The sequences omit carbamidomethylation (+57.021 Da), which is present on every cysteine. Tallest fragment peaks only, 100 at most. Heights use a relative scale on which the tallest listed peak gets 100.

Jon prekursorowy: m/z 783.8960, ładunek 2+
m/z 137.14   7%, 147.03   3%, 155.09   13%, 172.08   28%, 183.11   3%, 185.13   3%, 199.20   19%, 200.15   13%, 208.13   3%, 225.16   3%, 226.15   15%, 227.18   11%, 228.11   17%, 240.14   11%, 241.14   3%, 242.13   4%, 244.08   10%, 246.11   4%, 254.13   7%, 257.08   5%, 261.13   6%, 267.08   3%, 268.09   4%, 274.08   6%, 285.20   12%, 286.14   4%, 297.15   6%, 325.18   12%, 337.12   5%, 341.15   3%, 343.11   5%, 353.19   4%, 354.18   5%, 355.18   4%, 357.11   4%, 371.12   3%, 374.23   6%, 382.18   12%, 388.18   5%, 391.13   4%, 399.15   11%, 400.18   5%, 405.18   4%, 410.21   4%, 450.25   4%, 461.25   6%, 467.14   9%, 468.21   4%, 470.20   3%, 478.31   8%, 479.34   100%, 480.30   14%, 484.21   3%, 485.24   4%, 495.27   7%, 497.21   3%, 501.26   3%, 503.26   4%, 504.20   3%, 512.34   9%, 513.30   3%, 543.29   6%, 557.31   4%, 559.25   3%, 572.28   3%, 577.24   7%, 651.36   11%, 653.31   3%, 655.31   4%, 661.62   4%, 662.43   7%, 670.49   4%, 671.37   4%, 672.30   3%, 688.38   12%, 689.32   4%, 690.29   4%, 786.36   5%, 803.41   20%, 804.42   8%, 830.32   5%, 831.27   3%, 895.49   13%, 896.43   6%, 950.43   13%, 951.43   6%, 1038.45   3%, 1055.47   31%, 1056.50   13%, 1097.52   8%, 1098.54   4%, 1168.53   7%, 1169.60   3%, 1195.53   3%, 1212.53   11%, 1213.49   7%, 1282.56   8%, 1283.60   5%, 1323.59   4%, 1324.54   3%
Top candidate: GNINICLMGDPGVAK[+8.0142] [almost certain]
Elemental formula: C59[13C]6H111N17[15N]2O21S2 | Matched intensity: 47% | Source protein: DNA replication licensing factor MCM7 (MCM7, P33993) | Location: 373-387 | Taxon: Homo sapiens | Order not fixed by the main ion series: G1-N2, L7-M8, G9-D10, P11-G12
Peak annotations: {"137.14": "y1-H2O", "155.09": "y1", "172.08": "b2", "208.13": "y2-H2O", "226.15": "y2", "257.08": "a3", "267.08": "b3-H2O", "268.09": "b3-NH3", "285.20": "b3", "325.18": "y3", "371.12": "a4", "382.18": "b4-NH3 or y4", "399.15": "b4", "461.25": "y5-H2O", "479.34": "y5", "480.30": "y5+i", "484.21": "a5", "495.27": "b5-NH3", "512.34": "b5", "513.30": "b5+i", "651.36": "y7", "655.31": "b6-NH3", "895.49": "y9", "896.43": "y9+i", "1038.45": "y10-NH3", "1055.47": "y10", "1056.50": "y10+i", "1282.56": "y12", "1283.60": "y12+i", "1323.59": "b13-H2O"}

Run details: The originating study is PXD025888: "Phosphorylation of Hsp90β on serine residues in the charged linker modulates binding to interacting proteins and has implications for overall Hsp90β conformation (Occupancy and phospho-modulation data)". Sample origin: Homo sapiens. Recorded on Orbitrap Fusion. MS2 resolution: low (0.5 m/z tolerance).